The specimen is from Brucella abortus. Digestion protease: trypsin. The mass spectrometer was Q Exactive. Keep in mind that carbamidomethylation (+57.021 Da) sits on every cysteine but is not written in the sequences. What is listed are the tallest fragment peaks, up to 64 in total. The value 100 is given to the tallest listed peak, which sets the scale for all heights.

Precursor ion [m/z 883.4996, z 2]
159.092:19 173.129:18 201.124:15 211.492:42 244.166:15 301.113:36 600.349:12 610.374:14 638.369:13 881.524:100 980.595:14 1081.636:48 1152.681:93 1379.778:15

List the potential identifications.
TVGENIATVPALLGWPK - almost certain, 99%

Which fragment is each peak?
159.09 is imm(W); 173.13 is a(2); 201.12 is b(2); 244.17 is y(2); 301.11 is internal GEN; 600.35 is y(5); 638.37 is internal PALLGW; 881.52 is y(8); 980.60 is y(9); 1081.64 is y(10); 1152.68 is y(11)